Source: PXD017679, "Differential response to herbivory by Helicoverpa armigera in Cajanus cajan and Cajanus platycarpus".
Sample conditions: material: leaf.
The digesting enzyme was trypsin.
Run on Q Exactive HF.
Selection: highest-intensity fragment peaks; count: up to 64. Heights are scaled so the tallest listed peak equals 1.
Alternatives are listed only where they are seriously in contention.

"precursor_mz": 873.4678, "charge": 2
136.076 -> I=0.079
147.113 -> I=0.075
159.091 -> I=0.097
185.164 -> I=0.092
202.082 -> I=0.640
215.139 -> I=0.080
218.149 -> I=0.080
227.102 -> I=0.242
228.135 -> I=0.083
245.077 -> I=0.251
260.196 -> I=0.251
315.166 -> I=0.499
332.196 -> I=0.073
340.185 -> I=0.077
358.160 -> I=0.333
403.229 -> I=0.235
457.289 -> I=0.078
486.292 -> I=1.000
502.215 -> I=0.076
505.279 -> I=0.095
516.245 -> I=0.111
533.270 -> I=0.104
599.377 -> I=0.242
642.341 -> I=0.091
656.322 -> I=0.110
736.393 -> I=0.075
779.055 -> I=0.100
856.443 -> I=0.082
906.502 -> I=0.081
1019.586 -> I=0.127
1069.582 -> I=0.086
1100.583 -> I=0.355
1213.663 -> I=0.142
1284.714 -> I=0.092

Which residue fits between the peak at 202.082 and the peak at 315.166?
Observed 113.084, residue mass 113.084, matched to leucine or isoleucine (L/I).

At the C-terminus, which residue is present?
Lysine, written K.

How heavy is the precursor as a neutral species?
(m/z − 1.00728) × 2 = 1744.921 Da.

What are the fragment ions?
147.113 is y1+ +K, 260.196 is y2+ +I, 486.292 is y4+ +PE, 599.377 is y5+ +I, 1100.583 is y10+, 1213.663 is y11+ +I, 1284.714 is y12+ +A, 202.082 is b2+ +SN, 315.166 is b3+ +I, 533.270 is b5+ +FA, 516.245 is b5-NH3+, 505.279 is a5+, 215.139 is int(IT), 227.102 is int(PE), 228.135 is int(NI), 332.196 is int(IFA), 340.185 is int(IPE)

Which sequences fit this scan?
SNIFAIGDITDIPEIK
Certainty: 0.99

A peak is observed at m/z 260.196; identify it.
Ion: y2+. m/z: 260.196. Corresponds to the last 2 residues (IK), charge 1+.

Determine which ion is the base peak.
The peak at m/z 486.292 is assigned to y4+, which represents the last 4 residues (PEIK), charge 1+.

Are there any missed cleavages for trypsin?
No.